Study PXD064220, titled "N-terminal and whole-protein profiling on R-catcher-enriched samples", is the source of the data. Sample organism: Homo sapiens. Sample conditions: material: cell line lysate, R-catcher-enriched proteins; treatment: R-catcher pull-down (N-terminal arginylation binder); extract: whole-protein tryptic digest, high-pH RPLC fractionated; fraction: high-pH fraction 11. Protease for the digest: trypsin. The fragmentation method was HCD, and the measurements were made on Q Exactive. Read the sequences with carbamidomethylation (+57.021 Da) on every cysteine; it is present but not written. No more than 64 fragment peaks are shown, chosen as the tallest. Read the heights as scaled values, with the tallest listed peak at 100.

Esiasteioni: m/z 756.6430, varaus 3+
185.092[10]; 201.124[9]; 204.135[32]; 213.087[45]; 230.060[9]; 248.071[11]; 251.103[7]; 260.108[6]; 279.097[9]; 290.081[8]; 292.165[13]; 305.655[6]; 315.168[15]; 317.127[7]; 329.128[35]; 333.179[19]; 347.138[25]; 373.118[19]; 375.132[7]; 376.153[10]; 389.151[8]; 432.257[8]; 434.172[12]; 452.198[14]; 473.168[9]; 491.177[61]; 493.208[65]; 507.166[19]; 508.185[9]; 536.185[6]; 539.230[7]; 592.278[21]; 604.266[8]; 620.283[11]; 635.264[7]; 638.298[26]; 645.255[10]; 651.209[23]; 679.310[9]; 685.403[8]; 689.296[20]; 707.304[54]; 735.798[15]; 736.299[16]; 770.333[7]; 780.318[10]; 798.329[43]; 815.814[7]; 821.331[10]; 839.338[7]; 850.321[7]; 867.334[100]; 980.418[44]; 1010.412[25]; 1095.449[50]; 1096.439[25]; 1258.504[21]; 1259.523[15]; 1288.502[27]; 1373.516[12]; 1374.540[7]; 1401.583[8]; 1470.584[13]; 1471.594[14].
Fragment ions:
204.135: y2 +GK
333.179: y3 +E
493.208: y4 +C
592.278: y5 +V
707.304: y6 +S[+27.9949]
867.334: y7 +C
434.172: y7++
980.418: y8 +L
1095.449: y9 +D
1258.504: y10 +Y
1470.584: y12 +PD
735.798: y12++
815.814: y13++ +C
292.165: b2 +YK
452.198: b3 +C
539.230: b4 +S
638.298: b5 +V
798.329: b6 +C
1010.412: b8 +PD
1288.502: b10 +YD
1401.583: b11 +L
315.168: y3-H2O
689.296: y6-H2O
620.283: b5-H2O
780.318: b6-H2O
770.333: a6
185.092: PD-CO internal
213.087: PD internal
230.060: CS-H2O internal
248.071: CS internal
251.103: DY-CO internal
260.108: VC internal
279.097: DY internal
290.081: CE internal
329.128: CSV-H2O internal
347.138: CSV internal
373.118: CPD internal
375.132: CS[+27.9949]V internal
376.153: PDY internal
389.151: DLC internal
491.177: PDYD internal
507.166: CSVC internal
536.185: CPDY internal
604.266: PDYDL internal
736.299: y12++ isotope
1471.594: y12 isotope
Suggested sequence: YKCSVCPDYDLCS[+27.9949]VCEGK
Conf.: fairly high, 90%
Modifications: formylation on S13
Chemical formula: C93H142N24O34S4
Error: +3.0 ppm
Intensity explained: 84%
Bonds covered: 14 of 17
Stretches of unproven order: Y1-K2, P7-D8, G17-K18